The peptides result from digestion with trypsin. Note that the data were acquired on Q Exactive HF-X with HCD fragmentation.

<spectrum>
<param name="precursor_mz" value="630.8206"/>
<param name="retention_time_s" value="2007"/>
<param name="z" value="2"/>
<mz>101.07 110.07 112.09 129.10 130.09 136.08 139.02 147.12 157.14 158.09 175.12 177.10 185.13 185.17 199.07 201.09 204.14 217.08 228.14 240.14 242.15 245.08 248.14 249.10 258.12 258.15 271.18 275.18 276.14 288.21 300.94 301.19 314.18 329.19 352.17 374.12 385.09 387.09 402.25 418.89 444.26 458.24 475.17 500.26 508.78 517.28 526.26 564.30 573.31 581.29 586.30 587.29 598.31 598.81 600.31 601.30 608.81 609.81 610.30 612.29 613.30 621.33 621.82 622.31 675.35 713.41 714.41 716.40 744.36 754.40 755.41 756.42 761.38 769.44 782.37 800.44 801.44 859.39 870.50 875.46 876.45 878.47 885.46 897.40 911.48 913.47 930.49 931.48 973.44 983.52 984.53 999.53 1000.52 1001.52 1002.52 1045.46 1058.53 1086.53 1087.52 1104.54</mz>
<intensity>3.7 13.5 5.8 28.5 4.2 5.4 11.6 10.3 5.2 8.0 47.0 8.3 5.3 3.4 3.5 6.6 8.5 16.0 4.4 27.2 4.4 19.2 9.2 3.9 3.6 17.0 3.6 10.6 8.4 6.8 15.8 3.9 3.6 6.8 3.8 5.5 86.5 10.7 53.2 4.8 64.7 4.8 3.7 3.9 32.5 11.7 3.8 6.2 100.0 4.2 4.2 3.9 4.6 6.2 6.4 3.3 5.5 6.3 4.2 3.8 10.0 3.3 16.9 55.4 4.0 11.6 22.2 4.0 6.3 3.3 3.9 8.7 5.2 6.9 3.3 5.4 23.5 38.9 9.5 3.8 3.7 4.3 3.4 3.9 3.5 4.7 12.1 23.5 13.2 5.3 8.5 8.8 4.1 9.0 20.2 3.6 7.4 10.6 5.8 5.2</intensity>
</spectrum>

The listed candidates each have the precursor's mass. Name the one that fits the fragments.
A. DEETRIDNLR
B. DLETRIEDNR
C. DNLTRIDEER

Choose A, DEETRIDNLR. b and y ions matched: 13 for A, 2 for B and 4 for C.

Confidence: secure, 99%
Peak identities: Imm-R-NH3 = 112.09; y1-NH3+ = 158.09; y1+ = 175.12; a2+ = 217.08; internal NL = 228.14; b2+ = 245.08; y2-NH3+ = 271.18; y2+ = 288.21; b3+ = 374.12; y3+ = 402.25; y7++ = 444.26; b4+ = 475.17; y8++ = 508.78; y4+ = 517.28; y9-H2O++ = 564.30; y9++ = 573.31; precursor-H2O++ = 621.82; precursor-NH3++ = 622.31; b6+ = 744.36; y6-NH3+ = 769.44; b7+ = 859.39; y7-NH3+ = 870.50; b8+ = 973.44; y8-NH3+ = 999.53; a9+ = 1058.53; b9+ = 1086.53